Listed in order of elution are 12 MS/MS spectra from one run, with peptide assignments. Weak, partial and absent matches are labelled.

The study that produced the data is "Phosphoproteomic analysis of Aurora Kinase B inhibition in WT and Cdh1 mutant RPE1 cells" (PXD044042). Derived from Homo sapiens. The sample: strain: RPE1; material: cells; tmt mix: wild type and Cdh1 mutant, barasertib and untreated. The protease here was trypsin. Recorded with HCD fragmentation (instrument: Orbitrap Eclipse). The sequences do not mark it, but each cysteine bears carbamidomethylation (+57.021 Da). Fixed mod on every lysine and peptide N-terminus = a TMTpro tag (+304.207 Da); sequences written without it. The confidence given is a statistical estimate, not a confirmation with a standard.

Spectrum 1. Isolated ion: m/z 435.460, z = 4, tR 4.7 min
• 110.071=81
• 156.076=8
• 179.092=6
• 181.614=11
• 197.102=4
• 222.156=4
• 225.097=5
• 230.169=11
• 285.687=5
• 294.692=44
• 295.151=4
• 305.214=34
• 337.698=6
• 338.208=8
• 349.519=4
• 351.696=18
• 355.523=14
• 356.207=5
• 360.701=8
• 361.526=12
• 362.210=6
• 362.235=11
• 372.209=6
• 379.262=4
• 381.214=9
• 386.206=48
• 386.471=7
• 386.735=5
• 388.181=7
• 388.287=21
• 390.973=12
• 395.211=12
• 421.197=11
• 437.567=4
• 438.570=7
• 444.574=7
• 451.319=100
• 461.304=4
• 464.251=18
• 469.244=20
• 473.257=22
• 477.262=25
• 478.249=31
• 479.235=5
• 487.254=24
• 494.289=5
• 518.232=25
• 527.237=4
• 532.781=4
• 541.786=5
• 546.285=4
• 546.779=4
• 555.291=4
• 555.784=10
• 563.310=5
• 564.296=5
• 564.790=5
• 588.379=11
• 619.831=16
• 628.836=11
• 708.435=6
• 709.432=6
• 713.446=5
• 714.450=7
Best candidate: GDS[+79.9663]RS[+79.9663]PSHK
Confidence: uncertain
Not ruled out: GDSRS[+79.9663]PS[+79.9663]HK - outside chance; GDS[+79.9663]RSPS[+79.9663]HK - outside chance
Fragment matches for the leading candidate: y1 at 451.319, y2 at 588.379, y2++ at 294.692, y3++ at 338.208, y4++ at 386.735, b1 at 362.235, b2 at 477.262, b3-H3PO4 at 546.285, b4-H3PO4++ at 351.696, b7-H3PO4++ at 527.237, H immonium at 110.071, whole tag at 305.214

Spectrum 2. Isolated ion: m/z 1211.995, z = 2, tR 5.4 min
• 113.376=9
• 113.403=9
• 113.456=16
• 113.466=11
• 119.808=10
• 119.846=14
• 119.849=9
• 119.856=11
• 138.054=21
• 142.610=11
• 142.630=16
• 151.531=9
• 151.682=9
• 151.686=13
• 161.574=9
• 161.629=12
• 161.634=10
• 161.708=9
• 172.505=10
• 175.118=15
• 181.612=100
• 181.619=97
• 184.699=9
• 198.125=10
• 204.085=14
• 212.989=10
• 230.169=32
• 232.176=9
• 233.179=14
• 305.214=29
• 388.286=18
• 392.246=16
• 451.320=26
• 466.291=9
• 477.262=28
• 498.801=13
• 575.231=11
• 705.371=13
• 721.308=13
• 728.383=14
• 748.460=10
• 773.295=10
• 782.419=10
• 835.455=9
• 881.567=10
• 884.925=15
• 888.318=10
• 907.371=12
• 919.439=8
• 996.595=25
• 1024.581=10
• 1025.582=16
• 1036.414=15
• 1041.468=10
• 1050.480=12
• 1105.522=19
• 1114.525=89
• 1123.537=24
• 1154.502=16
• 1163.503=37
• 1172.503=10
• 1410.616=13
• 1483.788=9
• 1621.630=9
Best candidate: GDVEGS[+79.9663]QSQDEGEGSGESER
Confidence: favoured
Not ruled out: GDVEGSQS[+79.9663]QDEGEGSGESER - outside chance
Fragment matches for the leading candidate: y1 at 175.118, y7 at 721.308, y9 at 907.371, y10 at 1036.414, b2 at 477.262, b4 at 705.371, whole tag at 305.214

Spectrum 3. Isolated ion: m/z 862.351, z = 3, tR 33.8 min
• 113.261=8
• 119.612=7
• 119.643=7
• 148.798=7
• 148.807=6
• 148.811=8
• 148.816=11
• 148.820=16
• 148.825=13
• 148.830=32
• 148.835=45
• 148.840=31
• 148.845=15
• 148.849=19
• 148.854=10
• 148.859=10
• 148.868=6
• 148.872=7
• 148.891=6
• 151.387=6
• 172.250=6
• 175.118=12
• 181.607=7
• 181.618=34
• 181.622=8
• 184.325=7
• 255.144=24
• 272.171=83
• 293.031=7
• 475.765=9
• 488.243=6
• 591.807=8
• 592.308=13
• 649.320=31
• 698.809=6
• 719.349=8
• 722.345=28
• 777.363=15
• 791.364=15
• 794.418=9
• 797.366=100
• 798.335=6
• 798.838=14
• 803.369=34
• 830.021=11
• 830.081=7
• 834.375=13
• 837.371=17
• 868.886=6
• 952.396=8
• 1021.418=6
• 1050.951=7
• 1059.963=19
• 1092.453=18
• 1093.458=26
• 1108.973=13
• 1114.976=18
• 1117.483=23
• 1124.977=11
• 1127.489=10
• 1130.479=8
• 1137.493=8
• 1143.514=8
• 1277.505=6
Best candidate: LSSSDRYS[+79.9663]DAS[+79.9663]DDSFSEPR
Confidence: probable
Not ruled out: nothing close
Fragment matches: y1 at 175.118, y2 at 272.171, y4 at 488.243, y6 at 722.345, y7 at 837.371, y8 at 952.396, b5 at 794.418, b6++ at 475.765, y2-NH3 at 255.144, y9-H3PO4 at 1021.418, y10-H3PO4 at 1092.453, b8-H3PO4++ at 591.807, b9-H3PO4++ at 649.320

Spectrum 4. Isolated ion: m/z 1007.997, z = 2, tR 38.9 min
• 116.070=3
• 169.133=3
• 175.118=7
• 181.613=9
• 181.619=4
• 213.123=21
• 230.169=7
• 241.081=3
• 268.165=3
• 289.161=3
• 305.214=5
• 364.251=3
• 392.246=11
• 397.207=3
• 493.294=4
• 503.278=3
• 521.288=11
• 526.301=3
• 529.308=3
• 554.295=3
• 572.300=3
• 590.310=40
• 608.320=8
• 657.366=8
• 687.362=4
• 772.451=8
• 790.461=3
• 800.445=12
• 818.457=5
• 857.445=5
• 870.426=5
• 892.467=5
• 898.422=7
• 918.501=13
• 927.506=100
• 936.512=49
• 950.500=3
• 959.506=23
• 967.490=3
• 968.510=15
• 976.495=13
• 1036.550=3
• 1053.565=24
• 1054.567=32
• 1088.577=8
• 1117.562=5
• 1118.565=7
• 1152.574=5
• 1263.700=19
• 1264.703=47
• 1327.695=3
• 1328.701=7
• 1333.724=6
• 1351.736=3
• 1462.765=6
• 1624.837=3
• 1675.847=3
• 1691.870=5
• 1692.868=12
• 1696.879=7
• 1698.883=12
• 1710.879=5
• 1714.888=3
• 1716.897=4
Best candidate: SES[+79.9663]PIPVAEQGTLM[+15.9949]R
Confidence: probable
Not ruled out: nothing close
Fragment matches: y1 at 175.118, y10 at 1117.562, y12 at 1327.695, b1 at 392.246, b2 at 521.288, b5 at 898.422, y5-CH4SO at 529.308, y6-CH4SO at 657.366, y8-CH4SO at 857.445, y10-CH4SO at 1053.565, y12-CH4SO at 1263.700, b2-H2O at 503.278, b3-H3PO4 at 590.310, b4-H3PO4 at 687.362, b5-H3PO4 at 800.445, a1 at 364.251, a2 at 493.294, a5 at 870.426, whole tag at 305.214

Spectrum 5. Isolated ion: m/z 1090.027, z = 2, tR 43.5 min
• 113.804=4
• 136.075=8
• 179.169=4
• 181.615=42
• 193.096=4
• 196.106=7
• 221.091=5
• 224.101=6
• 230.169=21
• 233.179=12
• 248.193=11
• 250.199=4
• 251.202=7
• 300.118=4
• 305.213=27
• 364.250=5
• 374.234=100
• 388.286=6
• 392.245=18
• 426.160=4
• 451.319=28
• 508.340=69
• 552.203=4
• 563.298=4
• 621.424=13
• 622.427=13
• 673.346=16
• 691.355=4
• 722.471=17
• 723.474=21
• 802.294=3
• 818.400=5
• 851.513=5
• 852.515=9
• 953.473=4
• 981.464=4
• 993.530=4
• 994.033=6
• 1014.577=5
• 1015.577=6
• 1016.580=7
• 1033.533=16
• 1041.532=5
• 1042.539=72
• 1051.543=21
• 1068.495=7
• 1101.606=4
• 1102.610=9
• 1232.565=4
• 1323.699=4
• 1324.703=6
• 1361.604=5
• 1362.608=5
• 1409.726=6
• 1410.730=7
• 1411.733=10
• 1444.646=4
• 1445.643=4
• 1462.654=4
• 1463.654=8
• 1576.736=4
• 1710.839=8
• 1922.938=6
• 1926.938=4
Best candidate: SPSDS[+79.9663]GYSYETIGK
Confidence: favoured
Not ruled out: SPS[+79.9663]DSGYSYETIGK - outside chance; SPSDSGY[+79.9663]SYETIGK - outside chance
Fragment matches for the leading candidate: y1 at 451.319, y2 at 508.340, y3 at 621.424, y4 at 722.471, y5 at 851.513, y6 at 1014.577, y7 at 1101.606, b1 at 392.245, b4 at 691.355, b4-H2O at 673.346, a1 at 364.250, internal PSD at 300.118, Y immonium at 136.075, whole tag at 305.213, y6 13C at 1015.577, y6 13C2 at 1016.580

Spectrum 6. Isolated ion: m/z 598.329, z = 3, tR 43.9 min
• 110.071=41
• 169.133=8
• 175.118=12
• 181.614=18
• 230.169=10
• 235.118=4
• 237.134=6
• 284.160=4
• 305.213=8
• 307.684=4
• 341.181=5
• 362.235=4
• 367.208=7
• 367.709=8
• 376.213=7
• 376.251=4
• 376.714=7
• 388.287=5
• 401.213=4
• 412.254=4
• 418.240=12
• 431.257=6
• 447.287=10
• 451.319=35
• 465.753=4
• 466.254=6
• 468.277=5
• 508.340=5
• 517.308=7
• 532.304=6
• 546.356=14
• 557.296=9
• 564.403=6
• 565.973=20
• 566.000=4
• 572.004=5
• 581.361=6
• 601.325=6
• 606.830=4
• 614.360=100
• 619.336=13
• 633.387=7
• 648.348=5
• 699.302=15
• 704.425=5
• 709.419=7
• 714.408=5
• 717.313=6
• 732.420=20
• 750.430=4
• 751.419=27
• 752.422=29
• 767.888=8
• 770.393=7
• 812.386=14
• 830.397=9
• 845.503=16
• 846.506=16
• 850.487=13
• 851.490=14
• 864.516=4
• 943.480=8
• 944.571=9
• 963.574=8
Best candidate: GS[+79.9663]TSLLVHPVSGVR
Confidence: probable
Not ruled out: GST[+79.9663]SLLVHPVSGVR - outside chance
Fragment matches for the leading candidate: y1 at 175.118, y4 at 418.240, y5 at 517.308, y6 at 614.360, y6++ at 307.684, y7 at 751.419, y7++ at 376.213, y8 at 850.487, y9 at 963.574, b1 at 362.235, b4 at 717.313, b5 at 830.397, b6 at 943.480, y4-NH3 at 401.213, y7-H2O++ at 367.208, b2-H3PO4 at 431.257, b3-H3PO4 at 532.304, b4-H3PO4 at 619.336, b4-H2O at 699.302, b5-H3PO4 at 732.420, b5-H2O at 812.386, b6-H3PO4 at 845.503, b7-H3PO4 at 944.571, internal HP at 235.118, internal VH at 237.134, internal PVS at 284.160, internal PVSG at 341.181, H immonium at 110.071, whole tag at 305.213, b6-H3PO4 13C at 846.506, y8 13C at 851.490

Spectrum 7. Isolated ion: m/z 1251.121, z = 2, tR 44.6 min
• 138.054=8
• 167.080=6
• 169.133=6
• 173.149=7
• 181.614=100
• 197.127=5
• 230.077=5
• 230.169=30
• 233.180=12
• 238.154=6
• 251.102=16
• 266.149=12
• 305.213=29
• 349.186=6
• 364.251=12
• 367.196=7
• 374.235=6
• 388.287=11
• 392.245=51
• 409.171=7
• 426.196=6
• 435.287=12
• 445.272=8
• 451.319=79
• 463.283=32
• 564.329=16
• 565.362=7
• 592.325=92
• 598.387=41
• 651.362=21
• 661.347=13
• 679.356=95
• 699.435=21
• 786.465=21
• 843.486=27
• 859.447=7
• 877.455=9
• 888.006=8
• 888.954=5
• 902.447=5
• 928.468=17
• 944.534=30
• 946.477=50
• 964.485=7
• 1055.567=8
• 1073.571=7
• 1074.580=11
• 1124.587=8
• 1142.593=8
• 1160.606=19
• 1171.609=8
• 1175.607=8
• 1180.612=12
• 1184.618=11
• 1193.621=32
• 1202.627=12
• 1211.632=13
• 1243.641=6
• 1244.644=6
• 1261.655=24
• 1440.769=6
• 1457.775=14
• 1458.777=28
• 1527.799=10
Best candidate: SAESPTS[+79.9663]PVTSETGSTFK
Confidence: probable
Not ruled out: SAESPTSPVTS[+79.9663]ETGSTFK - outside chance
Fragment matches for the leading candidate: y1 at 451.319, y2 at 598.387, y3 at 699.435, y4 at 786.465, y5 at 843.486, y6 at 944.534, y7 at 1073.571, y8 at 1160.606, y9 at 1261.655, y11 at 1457.775, b1 at 392.245, b2 at 463.283, b3 at 592.325, b4 at 679.356, b6 at 877.455, y7-H2O at 1055.567, b2-H2O at 445.272, b4-H2O at 661.347, b6-H2O at 859.447, b7-H3PO4 at 946.477, b9-H3PO4 at 1142.593, b10-H3PO4 at 1243.641, a1 at 364.251, a2 at 435.287, a3 at 564.329, a4 at 651.362, internal PV-CO at 169.133, internal PV at 197.127, whole tag at 305.213, b10-H3PO4 13C at 1244.644

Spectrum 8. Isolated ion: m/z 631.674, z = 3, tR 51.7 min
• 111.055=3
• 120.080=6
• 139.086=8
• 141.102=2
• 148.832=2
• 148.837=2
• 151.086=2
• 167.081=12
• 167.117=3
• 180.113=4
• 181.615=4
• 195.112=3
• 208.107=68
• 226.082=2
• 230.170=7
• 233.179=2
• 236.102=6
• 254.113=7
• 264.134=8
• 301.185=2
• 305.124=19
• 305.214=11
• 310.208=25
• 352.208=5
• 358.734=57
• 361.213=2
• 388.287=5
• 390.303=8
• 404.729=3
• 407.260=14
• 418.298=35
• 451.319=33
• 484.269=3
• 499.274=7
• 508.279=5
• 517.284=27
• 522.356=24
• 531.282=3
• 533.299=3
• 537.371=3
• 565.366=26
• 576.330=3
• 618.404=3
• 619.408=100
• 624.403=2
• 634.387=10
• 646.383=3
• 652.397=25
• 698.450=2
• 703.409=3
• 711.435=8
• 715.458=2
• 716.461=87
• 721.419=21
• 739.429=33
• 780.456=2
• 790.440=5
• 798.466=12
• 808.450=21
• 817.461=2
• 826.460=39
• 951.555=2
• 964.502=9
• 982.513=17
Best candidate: LFSSSSS[+79.9663]PPPAK
Confidence: probable
Not ruled out: nothing close
Fragment matches: y1 at 451.319, y2 at 522.356, y3 at 619.408, y3++ at 310.208, y4 at 716.461, y4++ at 358.734, y5++ at 407.260, b1 at 418.298, b2 at 565.366, b3 at 652.397, b4 at 739.429, b5 at 826.460, y4-H2O at 698.450, b3-H2O at 634.387, b4-H2O at 721.419, b5-H2O at 808.450, b7-H3PO4 at 982.513, a1 at 390.303, a2 at 537.371, a3 at 624.403, a4 at 711.435, a5 at 798.466, internal PP-CO at 167.117, internal PP at 195.112, F immonium at 120.080, whole tag at 305.214

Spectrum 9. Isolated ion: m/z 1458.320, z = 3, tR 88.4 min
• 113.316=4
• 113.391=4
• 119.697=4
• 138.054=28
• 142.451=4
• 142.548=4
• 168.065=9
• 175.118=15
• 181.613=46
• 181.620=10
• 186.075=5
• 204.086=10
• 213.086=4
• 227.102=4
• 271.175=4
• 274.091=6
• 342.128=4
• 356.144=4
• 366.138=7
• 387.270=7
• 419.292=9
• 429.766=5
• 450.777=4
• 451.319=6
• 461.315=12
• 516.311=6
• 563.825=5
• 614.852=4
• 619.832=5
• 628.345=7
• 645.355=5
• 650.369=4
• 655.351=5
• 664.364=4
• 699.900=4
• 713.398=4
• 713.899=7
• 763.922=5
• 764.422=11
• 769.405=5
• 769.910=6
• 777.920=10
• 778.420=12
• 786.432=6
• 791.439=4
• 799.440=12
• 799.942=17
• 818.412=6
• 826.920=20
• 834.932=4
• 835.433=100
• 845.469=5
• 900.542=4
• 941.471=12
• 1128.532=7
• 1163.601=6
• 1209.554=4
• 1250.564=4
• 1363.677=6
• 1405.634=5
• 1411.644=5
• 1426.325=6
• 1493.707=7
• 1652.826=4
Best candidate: RPWRPEEAVEDPDEEDEDNTS[+79.9663]EAENGFSLEEVLR
Confidence: uncertain
Not ruled out: RPWRPEEAVEDPDEEDEDNT[+79.9663]SEAENGFSLEEVLR - outside chance
Fragment matches for the leading candidate: y1 at 175.118, y3 at 387.270, y4 at 516.311, y5 at 645.355, y7 at 845.469, y10 at 1163.601, y12 at 1363.677, b1 at 461.315, b4 at 900.542, b4++ at 450.777, b6++ at 563.825, b7++ at 628.345, b9++ at 713.398, b10++ at 777.920, b11++ at 835.433, b13++ at 941.471, y2-NH3 at 271.175, b7-NH3++ at 619.832, b8-NH3++ at 655.351, b10-NH3++ at 769.405, b11-NH3 at 1652.826, b11-NH3++ at 826.920, internal DP at 213.086, internal PE at 227.102, internal EDP at 342.128, internal PEE at 356.144, b10-NH3++ 13C at 769.910, b10++ 13C at 778.420

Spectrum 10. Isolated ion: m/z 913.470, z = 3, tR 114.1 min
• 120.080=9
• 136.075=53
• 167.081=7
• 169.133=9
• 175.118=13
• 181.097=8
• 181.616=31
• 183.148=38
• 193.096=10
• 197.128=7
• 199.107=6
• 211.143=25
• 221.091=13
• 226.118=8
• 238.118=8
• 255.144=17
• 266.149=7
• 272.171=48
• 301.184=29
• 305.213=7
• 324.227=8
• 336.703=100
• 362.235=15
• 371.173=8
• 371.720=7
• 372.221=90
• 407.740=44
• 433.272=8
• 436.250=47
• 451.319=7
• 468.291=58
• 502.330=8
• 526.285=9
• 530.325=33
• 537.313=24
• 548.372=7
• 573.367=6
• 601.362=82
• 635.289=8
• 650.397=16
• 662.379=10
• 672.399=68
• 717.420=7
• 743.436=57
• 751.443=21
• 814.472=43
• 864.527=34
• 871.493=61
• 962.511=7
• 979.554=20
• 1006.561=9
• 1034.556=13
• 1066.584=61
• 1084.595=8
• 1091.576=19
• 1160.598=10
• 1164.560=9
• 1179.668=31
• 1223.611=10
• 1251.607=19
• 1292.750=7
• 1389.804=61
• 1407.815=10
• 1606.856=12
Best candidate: GPAAAAAGYGCPLLSDLTLS[+79.9663]PVPR
Confidence: secure
Not ruled out: nothing close
Fragment matches: y1 at 175.118, y2 at 272.171, y4 at 468.291, y5 at 635.289, y8 at 962.511, y10 at 1164.560, b1 at 362.235, b3 at 530.325, b4 at 601.362, b5 at 672.399, b6 at 743.436, b7 at 814.472, b8 at 871.493, b9 at 1034.556, b10 at 1091.576, b11 at 1251.607, y2-NH3 at 255.144, y5-H3PO4 at 537.313, y6-H3PO4 at 650.397, y7-H3PO4 at 751.443, y8-H3PO4 at 864.527, y9-H3PO4 at 979.554, y10-H3PO4 at 1066.584, y11-H3PO4 at 1179.668, y12-H3PO4 at 1292.750, y13-H3PO4 at 1389.804, y15-H3PO4 at 1606.856, a3 at 502.330, a4 at 573.367, a9 at 1006.561, a11 at 1223.611, internal PV-CO at 169.133, internal PL-CO at 183.148, internal GY-CO at 193.096, internal PV at 197.128, internal PL at 211.143, internal GY at 221.091, internal PLL at 324.227, internal CPL at 371.173, internal PLLSD at 526.285, Y immonium at 136.075, whole tag at 305.213

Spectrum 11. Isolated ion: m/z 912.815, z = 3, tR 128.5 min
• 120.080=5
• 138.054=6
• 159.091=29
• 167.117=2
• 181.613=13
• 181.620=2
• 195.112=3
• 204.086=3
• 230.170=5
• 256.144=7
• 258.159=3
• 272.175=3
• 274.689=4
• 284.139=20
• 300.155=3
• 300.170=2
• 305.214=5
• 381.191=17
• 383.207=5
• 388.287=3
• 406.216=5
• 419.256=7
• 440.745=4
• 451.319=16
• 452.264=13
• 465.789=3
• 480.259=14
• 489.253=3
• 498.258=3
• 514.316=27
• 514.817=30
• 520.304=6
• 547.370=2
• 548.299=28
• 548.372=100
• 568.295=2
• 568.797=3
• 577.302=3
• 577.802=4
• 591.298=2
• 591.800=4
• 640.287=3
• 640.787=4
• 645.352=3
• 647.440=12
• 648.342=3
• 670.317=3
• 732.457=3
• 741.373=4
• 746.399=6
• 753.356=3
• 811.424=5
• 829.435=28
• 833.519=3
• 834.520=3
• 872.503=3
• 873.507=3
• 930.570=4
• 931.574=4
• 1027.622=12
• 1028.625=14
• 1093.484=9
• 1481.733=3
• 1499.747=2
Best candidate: NEPTT[+79.9663]PSWLADIPPWVPK
Confidence: probable
Not ruled out: nothing close
Fragment matches: y1 at 451.319, y2 at 548.372, y2++ at 274.689, y3 at 647.440, y4 at 833.519, y5 at 930.570, y5++ at 465.789, y6 at 1027.622, y6++ at 514.316, b1 at 419.256, b2 at 548.299, b3 at 645.352, b4 at 746.399, b5-H3PO4 at 829.435, b7-H2O at 1093.484, a2 at 520.304, internal PP-CO at 167.117, internal PP at 195.112, internal PW-CO at 256.144, internal WL-CO at 272.175, internal PW at 284.139, internal LAD at 300.155, internal WL at 300.170, internal PPW at 381.191, internal PWV at 383.207, internal PPWV at 480.259, internal PSWLAD at 670.317, W immonium at 159.091, whole tag at 305.214, y6++ 13C at 514.817, y4 13C at 834.520, y5 13C at 931.574, y6 13C at 1028.625

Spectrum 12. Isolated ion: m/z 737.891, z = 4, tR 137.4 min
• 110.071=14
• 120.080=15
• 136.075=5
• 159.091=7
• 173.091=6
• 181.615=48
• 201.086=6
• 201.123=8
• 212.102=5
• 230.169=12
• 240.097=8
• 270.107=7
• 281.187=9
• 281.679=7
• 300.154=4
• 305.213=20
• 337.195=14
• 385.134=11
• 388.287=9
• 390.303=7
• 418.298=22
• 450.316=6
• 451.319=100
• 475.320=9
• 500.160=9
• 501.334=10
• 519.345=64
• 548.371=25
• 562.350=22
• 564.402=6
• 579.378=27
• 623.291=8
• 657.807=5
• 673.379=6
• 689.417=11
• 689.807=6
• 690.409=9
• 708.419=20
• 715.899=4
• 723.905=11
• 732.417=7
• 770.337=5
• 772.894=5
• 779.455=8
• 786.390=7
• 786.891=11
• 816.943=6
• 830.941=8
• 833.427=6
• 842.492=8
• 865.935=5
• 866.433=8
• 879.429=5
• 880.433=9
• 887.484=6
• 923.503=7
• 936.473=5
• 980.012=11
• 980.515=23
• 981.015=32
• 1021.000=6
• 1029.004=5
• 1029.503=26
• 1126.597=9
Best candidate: LTPPESQS[+79.9663]PLHWLADLAEQK
Confidence: favoured
Not ruled out: LTPPES[+79.9663]QSPLHWLADLAEQK - outside chance
Fragment matches for the leading candidate: y1 at 451.319, y2 at 579.378, y3 at 708.419, y4 at 779.455, b1 at 418.298, b2 at 519.345, b5 at 842.492, b11++ at 786.390, b12++ at 879.429, b15++ at 1029.004, y2-NH3 at 562.350, y2-NH3++ at 281.679, y3-H2O at 690.409, b2-H2O at 501.334, b8-H3PO4 at 1126.597, b15-H3PO4++ at 980.012, a1 at 390.303, internal AE-CO at 173.091, internal AE at 201.086, internal LAD at 300.154, H immonium at 110.071, W immonium at 159.091, whole tag at 305.213, b11++ 13C at 786.891, b15-H3PO4++ 13C at 980.515, b15-H3PO4++ 13C2 at 981.015